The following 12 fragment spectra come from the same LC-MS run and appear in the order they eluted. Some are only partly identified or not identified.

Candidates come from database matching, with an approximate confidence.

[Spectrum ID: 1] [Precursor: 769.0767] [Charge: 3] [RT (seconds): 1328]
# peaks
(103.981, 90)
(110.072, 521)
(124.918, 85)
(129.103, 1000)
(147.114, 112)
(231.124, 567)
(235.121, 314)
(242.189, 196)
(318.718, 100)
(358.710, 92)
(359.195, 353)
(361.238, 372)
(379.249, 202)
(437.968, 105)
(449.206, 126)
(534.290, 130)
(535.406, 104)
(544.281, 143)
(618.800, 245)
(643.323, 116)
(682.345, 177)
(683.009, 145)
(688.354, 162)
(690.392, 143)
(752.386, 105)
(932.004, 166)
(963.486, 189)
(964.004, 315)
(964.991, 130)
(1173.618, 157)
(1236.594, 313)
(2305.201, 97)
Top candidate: IKHPSYTLKPGDM(+15.99)FSVKPDK with an M+1 precursor
Confidence: probable
Calculated monoisotopic mass: 2303.1984 Da; Intensity explained: 57%; Protein: Small ribosomal subunit protein uS4m (NAM9, P27929); Residues whose order the peaks leave open: I1-K2, P4-K9, P10-K17, P18-D19
Assigned peaks: 129.103 is y_1-H2O+ | 110.072 is imm H | 361.238 is b_3-H2O+ | 359.195 is y_3+ | 1236.594 is y_11+ | 618.800 is y_11++ | 379.249 is b_3+ | 242.189 is b_2+ | 963.486 is y_17++ | 688.354 is y_18+++ | 690.392 is int PSYTLK | 964.991 is b_17-NH3++ | 449.206 is int PSYT | 147.114 is y_1+

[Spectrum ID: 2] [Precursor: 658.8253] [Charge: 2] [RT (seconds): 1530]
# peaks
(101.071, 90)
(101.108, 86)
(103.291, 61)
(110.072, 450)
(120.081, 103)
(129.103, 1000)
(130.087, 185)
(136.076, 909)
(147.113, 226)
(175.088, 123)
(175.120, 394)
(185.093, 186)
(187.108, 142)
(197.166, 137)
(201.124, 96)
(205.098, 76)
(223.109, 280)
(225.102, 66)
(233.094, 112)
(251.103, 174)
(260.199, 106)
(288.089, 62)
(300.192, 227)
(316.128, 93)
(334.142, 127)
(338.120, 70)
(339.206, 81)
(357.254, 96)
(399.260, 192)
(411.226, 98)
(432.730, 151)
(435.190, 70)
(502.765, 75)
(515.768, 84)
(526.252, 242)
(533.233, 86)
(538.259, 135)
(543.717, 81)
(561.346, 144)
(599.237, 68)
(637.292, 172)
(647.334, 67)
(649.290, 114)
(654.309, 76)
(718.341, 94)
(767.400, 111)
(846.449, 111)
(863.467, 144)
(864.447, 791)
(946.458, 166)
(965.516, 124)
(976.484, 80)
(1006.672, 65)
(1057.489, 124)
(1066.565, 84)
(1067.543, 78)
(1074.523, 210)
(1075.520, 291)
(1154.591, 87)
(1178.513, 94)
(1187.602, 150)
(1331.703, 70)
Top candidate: YSTTPLQN(+0.98)TYK
Confidence: confident
Calculated monoisotopic mass: 1315.6296 Da; Intensity explained: 49%; Protein: RNA-binding protein RMD9, mitochondrial (RMD9, P53140); Residues whose order the peaks leave open: Y1-S2, T9-Y10
Assigned peaks: 129.103 is y_1-H2O+ | 136.076 is imm Y | 864.447 is y_7+ | 223.109 is a_2+ | 526.252 is y_4+ | 147.113 is y_1+ | 130.087 is y_1-NH3+ | 251.103 is b_2+ | 637.292 is y_5-NH3+ | 432.730 is y_7++ | 334.142 is b_3-H2O+ | 233.094 is b_2-H2O+ | 846.449 is y_7-H2O+ | 767.400 is y_6+ | 411.226 is y_3+ | 718.341 is int PLQN(+0.98)TY | 101.071 is imm Q | 101.108 is imm K | 339.206 is int PLQ | 654.309 is y_5+ | 435.190 is b_4-H2O+

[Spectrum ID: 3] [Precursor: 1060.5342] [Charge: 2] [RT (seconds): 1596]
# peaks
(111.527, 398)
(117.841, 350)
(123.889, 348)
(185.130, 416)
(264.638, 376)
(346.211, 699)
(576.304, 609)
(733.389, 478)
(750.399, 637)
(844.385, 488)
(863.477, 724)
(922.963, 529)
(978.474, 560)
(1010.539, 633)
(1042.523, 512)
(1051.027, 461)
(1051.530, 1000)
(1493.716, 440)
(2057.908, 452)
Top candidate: ALLNNSHLFHQMHTEAQK with an M+1 precursor
Confidence: probable
Calculated monoisotopic mass: 2118.0429 Da; Intensity explained: 67%; Protein: Dihydrolipoyl dehydrogenase, mitochondrial (LPD1, P09624); Residues whose order the peaks leave open: A1-L2, L3-H7, H10-Q11, M12-H13, T14-E15, Q17-K18
Assigned peaks: 1051.530 is precursor-NH3++ | 863.477 is b_8+ | 346.211 is y_3+ | 750.399 is b_7+ | 1010.539 is b_9+ | 576.304 is y_5+ | 978.474 is b_17-NH3++ | 922.963 is b_16++ | 844.385 is y_7+ | 1051.027 is precursor-H2O++ | 185.130 is b_2+

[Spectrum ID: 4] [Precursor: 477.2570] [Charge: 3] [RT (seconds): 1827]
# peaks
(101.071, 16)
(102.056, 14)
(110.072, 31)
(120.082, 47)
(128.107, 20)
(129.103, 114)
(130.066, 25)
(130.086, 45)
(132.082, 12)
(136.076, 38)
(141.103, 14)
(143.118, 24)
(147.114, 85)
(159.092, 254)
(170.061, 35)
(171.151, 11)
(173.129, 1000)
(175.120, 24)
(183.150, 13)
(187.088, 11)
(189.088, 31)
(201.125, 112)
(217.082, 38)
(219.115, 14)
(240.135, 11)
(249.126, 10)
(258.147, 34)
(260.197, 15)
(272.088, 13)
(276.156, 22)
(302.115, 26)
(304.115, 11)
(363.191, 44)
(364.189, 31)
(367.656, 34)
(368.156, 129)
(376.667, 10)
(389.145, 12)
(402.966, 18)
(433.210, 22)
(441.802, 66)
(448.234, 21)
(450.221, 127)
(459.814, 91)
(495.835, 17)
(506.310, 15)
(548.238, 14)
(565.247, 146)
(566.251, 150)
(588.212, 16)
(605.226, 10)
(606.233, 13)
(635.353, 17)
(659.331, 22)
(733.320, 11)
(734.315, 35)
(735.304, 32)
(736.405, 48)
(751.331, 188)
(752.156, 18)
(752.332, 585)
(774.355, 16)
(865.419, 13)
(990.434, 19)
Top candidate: KLVVTDDGT(-18.01)AWSR
Confidence: unlikely
Other candidates: KLVVTDD(-18.01)GTAWSR (unlikely)
Positional isomers that this scan does not fully resolve.
Assigned peaks for the leading candidate: 159.092 is imm W | 175.120 is y_1+ | 659.331 is y_6+ | 448.234 is y_3+ | 990.434 is y_9+ | 774.355 is y_7+

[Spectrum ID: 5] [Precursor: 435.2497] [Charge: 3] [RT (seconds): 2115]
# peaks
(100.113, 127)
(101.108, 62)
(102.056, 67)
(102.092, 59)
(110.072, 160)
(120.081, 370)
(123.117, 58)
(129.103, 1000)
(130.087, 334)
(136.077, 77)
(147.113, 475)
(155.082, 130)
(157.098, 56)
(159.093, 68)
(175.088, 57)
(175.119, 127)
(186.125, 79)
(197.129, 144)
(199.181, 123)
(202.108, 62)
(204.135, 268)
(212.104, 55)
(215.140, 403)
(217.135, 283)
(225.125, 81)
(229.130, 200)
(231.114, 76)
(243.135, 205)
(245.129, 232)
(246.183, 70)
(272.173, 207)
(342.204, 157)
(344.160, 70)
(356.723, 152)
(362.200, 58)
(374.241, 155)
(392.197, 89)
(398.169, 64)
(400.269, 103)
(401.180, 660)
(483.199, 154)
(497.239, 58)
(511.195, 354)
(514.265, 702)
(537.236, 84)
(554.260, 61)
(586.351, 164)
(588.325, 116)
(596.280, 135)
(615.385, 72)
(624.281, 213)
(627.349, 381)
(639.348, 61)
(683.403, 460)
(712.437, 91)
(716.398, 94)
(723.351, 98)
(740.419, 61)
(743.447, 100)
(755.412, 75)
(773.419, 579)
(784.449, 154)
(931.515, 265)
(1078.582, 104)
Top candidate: KPFFTPWKPR
Confidence: confident
Calculated monoisotopic mass: 1302.7237 Da; Intensity explained: 20%; Protein: Small ribosomal subunit protein uS4m (NAM9, P27929); Residues whose order the peaks leave open: none
Assigned peaks: 683.403 is y_5+ | 120.081 is imm F | 931.515 is y_7+ | 272.173 is y_2+ | 586.351 is y_4+ | 342.204 is y_5++ | 784.449 is y_6+ | 175.119 is y_1+ | 588.325 is y_9++ | 1078.582 is y_8+ | 400.269 is y_3+ | 159.093 is imm W | 101.108 is a_1+

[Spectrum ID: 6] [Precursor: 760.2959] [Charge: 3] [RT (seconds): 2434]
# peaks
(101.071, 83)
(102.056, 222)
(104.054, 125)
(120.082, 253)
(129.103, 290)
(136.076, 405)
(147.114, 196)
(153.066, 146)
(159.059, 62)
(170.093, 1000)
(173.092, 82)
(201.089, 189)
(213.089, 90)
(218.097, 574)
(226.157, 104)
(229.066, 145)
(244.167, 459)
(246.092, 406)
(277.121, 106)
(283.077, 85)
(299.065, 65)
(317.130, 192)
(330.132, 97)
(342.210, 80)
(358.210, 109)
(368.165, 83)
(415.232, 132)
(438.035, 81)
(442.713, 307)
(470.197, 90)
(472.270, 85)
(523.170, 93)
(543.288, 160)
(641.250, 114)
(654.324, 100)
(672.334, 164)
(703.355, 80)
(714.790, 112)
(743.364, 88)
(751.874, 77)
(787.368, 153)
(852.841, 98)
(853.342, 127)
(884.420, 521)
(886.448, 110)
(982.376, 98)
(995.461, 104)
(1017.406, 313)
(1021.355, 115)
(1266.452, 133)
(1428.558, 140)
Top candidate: NMAEEFEYDDEPDEQGNPK with a sodium ion in place of a proton (+21.982 Da) (unlocalised)
Confidence: probable
Protein: Cytochrome c1, heme protein, mitochondrial (CYT1, P07143)
Assigned peaks: 218.097 is a_2+ | 884.420 is y_8+ | 244.167 is y_2+ | 246.092 is b_2+ | 136.076 is imm Y | 1017.406 is y_17++ | 442.713 is y_8++ | 129.103 is y_1-H2O+ | 120.082 is imm F | 102.056 is imm E | 147.114 is y_1+ | 317.130 is b_3+ | 201.089 is int AE | 672.334 is y_6+ | 543.288 is y_5+ | 787.368 is y_7+ | 229.066 is b_2-NH3+ | 1428.558 is y_12+ | 1266.452 is b_10+ | 415.232 is y_4+ | 853.342 is y_14++ M+1 | 104.054 is imm M | 714.790 is y_12++ | 358.210 is y_3+ | 277.121 is int EF | 226.157 is y_2-H2O+ | 995.461 is y_9-H2O+ | 654.324 is y_6-H2O+ | 852.841 is y_14++ | 330.132 is int AEE | 213.089 is int PD | 101.071 is imm Q | 173.092 is int AE-CO

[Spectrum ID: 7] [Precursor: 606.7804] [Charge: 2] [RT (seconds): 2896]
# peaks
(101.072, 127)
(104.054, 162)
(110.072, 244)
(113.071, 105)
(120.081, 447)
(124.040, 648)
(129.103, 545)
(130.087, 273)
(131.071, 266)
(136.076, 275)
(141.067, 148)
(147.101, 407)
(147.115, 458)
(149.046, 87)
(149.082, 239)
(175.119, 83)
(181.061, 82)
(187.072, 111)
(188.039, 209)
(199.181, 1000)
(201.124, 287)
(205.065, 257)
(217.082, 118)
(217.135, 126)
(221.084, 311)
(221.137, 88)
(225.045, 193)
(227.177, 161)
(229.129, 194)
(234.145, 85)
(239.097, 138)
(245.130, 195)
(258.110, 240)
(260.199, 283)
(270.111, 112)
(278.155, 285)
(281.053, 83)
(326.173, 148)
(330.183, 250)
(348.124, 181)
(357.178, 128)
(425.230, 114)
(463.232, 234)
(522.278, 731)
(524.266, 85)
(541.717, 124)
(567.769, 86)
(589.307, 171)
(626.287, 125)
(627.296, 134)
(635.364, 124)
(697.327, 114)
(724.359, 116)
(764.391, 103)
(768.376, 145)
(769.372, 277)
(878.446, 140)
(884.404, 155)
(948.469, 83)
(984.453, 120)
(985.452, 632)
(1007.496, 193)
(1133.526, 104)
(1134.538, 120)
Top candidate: GM(+15.99)ENELPFMK with an M+1 precursor
Confidence: confident
Calculated monoisotopic mass: 1210.5362 Da; Intensity explained: 30%; Protein: PUP1 protein homolog (YIL077C, P40508); Residues whose order the peaks leave open: G1-M2
Assigned peaks: 522.278 is y_4+ | 129.103 is y_1-H2O+ | 147.115 is y_1+ | 120.081 is imm F | 278.155 is y_2+ | 130.087 is y_1-NH3+ | 205.065 is b_2+ | 1007.496 is y_8+ | 104.054 is imm M | 141.067 is b_2-CH4SO+ | 878.446 is y_7+ | 357.178 is int NEL | 635.364 is y_5+ | 425.230 is y_3+ | 270.111 is b_3-CH4SO+ | 764.391 is y_6+

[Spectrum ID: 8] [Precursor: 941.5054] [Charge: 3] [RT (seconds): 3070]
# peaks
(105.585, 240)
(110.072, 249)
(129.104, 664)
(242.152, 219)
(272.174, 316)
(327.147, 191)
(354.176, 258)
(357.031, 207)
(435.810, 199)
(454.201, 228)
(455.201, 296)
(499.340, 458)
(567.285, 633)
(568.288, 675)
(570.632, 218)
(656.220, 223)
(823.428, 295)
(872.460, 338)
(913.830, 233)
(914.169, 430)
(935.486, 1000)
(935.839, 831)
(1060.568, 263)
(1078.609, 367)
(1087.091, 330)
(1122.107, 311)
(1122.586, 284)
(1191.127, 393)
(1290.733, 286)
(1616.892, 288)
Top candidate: QILSHATDLVKPLAEESM(+15.99)EVDKVPR with an M+1 precursor
Confidence: possible
Assigned peaks: 499.340 is y_4+ | 872.460 is y_15++ | 272.174 is y_2+ | 110.072 is imm H | 242.152 is b_2+

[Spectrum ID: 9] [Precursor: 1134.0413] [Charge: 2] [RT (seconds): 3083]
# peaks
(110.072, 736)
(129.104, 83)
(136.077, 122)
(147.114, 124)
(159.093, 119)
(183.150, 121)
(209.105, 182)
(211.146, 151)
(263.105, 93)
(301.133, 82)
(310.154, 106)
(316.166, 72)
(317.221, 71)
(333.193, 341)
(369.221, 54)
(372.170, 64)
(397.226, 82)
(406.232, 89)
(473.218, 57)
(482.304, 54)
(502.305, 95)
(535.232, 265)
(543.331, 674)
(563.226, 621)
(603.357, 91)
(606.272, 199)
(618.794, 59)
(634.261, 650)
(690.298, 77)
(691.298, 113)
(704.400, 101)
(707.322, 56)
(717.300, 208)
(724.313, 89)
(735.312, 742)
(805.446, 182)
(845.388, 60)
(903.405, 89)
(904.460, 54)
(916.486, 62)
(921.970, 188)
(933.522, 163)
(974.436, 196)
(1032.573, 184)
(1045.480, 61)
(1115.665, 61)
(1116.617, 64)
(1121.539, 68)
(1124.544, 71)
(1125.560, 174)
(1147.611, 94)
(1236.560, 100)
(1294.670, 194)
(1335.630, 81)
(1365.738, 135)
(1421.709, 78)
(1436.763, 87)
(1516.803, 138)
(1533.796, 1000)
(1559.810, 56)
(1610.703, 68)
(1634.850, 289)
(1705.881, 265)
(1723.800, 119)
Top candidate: ESVATGYHEASSNNYLPIWK with an M+1 precursor
Confidence: likely
Other candidates: ESVATGYHEASSN(+0.98)NYLPIWK (unlikely)
The extra dalton could be deamidation or an isotope peak.
Assigned peaks for the leading candidate: 110.072 is imm H | 543.331 is y_4+ | 333.193 is y_2+ | 974.436 is b_9+ | 933.522 is y_7+ | 147.114 is y_1+ | 136.077 is imm Y | 159.093 is imm W | 1723.800 is b_16+ | 691.298 is b_7-H2O+ M+1 | 724.313 is b_14++ | 129.104 is y_1-H2O+ | 397.226 is int PIW | 1421.709 is y_12+ | 690.298 is b_7-H2O+ | 316.166 is y_2-NH3+ | 1124.544 is precursor-H2O++ | 1610.703 is b_15+ | 916.486 is y_7-NH3+ | 1045.480 is b_10+ | 845.388 is b_8+

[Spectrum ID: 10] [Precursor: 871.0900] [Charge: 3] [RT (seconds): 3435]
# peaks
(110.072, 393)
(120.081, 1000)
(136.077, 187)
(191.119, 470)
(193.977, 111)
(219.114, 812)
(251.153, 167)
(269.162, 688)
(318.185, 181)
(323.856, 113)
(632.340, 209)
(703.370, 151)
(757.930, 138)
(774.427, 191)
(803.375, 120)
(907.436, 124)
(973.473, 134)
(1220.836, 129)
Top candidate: FAVANYTEHSLGSGSSTQAASYIHL
Confidence: probable
Calculated monoisotopic mass: 2610.2350 Da; Intensity explained: 86%; Protein: 2-isopropylmalate synthase (LEU4, P06208); Residues whose order the peaks leave open: F1-A2, A4-Y6, T7-Q18, S21-I23, H24-L25
Assigned peaks: 120.081 is imm F | 219.114 is b_2+ | 269.162 is y_2+ | 191.119 is a_2+ | 110.072 is imm H | 632.340 is y_5+ | 774.427 is y_7+ | 136.077 is imm Y | 318.185 is b_3+ | 251.153 is y_2-H2O+ | 703.370 is y_6+ | 973.473 is y_19++

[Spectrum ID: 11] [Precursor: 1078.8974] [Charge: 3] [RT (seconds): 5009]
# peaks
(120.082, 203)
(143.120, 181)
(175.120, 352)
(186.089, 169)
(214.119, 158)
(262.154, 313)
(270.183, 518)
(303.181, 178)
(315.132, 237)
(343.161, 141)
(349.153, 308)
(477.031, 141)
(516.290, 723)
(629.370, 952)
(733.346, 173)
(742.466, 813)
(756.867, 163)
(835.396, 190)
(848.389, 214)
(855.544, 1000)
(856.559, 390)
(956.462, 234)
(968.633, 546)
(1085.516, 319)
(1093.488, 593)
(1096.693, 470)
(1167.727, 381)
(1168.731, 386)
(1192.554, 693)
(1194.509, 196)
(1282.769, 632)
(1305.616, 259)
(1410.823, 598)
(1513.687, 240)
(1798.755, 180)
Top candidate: GIVFMN(+0.98)GHVEPDTNVNVQDAQLLLLNVQR
Confidence: probable
Calculated monoisotopic mass: 3233.6503 Da; Intensity explained: 68%; Protein: Protein ATP11, mitochondrial (ATP11, P32453); Residues whose order the peaks leave open: G1-V3, F4-V9, P11-V17, N26-V27
Assigned peaks: 855.544 is y_7+ | 629.370 is y_5+ | 742.466 is y_6+ | 516.290 is y_4+ | 1282.769 is y_11+ | 1410.823 is y_12+ | 968.633 is y_8+ | 270.183 is b_3+ | 1096.693 is y_9+ | 1168.731 is y_10+ M+1 | 1167.727 is y_10+ | 175.120 is y_1+ | 1085.516 is b_10+ | 315.132 is int QDA | 956.462 is b_9+ | 120.082 is imm F | 143.120 is a_2+ | 303.181 is y_2+ | 214.119 is int NV | 343.161 is int VQD

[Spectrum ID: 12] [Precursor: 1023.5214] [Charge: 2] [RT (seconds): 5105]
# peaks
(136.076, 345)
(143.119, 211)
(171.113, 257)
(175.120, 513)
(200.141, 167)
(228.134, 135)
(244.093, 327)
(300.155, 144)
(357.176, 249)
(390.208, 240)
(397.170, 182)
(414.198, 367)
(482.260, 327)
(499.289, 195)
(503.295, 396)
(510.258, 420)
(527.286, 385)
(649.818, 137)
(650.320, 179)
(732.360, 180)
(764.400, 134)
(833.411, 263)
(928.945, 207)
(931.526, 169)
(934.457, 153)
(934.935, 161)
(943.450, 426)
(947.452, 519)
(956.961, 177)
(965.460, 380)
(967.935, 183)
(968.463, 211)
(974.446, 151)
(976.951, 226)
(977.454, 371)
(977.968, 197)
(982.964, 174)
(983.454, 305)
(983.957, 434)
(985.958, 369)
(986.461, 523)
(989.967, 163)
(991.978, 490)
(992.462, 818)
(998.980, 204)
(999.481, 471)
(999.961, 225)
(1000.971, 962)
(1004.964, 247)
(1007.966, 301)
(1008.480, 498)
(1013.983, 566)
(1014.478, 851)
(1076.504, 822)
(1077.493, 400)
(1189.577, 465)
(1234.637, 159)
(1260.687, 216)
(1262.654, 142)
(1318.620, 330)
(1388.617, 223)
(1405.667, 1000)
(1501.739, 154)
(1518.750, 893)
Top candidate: GLENILSEIENTNDLQSR with an M+1 precursor
Confidence: confident
Calculated monoisotopic mass: 2044.0073 Da; Intensity explained: 47%; Protein: ATPase expression protein 1, mitochondrial (AEP1, P32493); Residues whose order the peaks leave open: G1-L2, N13-D14, Q16-S17
Assigned peaks: 1405.667 is y_12+ | 1518.750 is y_13+ | 1014.478 is precursor-NH3++ | 1076.504 is y_9+ | 947.452 is y_8+ | 175.120 is y_1+ | 1189.577 is y_10+ | 510.258 is b_5-NH3+ | 503.295 is y_4+ | 527.286 is b_5+ | 414.198 is b_4+ | 1318.620 is y_11+ | 244.093 is int EN | 833.411 is y_7+ | 171.113 is b_2+ | 357.176 is int LEN | 390.208 is y_3+ | 1388.617 is y_12-NH3+ | 143.119 is a_2+ | 928.945 is y_16-H2O++ | 499.289 is a_5+ | 397.170 is b_4-NH3+ | 732.360 is y_6+ | 200.141 is int NI-CO | 1501.739 is y_13-NH3+ | 300.155 is b_3+ | 228.134 is int NI

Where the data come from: In terms of species, the sample is from Saccharomyces cerevisiae. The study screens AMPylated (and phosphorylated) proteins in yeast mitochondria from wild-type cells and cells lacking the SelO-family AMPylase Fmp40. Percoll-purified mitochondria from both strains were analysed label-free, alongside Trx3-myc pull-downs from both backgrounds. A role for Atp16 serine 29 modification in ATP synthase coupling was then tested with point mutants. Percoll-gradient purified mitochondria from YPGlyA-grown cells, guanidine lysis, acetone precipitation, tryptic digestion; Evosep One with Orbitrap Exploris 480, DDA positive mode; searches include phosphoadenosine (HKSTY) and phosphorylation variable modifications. Sample conditions: material: mitochondria; genotype: fmp40 deletion; method: Orbitrap Exploris 480, DDA positive mode. Proteolytic enzyme: trypsin. The peptide ions were fragmented by HCD.